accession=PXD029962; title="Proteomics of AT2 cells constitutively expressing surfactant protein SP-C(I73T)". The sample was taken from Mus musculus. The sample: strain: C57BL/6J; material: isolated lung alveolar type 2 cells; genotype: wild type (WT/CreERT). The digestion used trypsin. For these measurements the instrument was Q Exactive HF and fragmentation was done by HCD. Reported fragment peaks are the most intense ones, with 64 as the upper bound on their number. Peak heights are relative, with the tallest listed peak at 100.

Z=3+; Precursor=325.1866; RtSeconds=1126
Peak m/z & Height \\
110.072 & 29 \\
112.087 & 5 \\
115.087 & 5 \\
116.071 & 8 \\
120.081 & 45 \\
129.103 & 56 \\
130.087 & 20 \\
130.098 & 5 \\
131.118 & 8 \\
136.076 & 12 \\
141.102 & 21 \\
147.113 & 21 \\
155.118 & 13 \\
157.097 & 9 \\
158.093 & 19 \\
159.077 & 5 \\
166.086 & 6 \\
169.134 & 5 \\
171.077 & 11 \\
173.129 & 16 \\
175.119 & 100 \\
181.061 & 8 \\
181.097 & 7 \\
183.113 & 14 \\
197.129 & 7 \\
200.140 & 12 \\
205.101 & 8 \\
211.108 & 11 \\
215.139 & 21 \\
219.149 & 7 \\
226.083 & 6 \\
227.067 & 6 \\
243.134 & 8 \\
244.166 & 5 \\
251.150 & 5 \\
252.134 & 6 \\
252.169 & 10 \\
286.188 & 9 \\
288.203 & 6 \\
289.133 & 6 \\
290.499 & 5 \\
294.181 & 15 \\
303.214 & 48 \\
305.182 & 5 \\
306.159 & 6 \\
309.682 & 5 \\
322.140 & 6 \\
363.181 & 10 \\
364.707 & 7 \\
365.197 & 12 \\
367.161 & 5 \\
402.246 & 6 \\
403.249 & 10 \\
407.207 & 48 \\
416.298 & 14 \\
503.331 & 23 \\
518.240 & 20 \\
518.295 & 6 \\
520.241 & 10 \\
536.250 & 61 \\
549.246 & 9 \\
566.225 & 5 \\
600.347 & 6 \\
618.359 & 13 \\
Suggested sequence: NLQDSIKR, probability 99%
Mods: none | Explained intensity: 31% | Cleavages seen: 5 of 7 | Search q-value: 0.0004 | Protein match: Microtubule-actin cross-linking factor 1, isoforms 1/2/3/4 (Macf1, Q9QXZ0) | Residues: 804-811 | Residues the ladder does not order: N1-Q3
Fragment assignments: y1 175.119; y2 303.214; y4 503.331; y1-17 158.093; y3 416.298; y5 618.359; a2 200.140; y6-17^2 365.197; b2-17 211.108; y4^2 252.169; y2-17 286.188; y6-18^2 364.707; y5-18 600.347; R-17 immonium 112.087; y5^2 309.682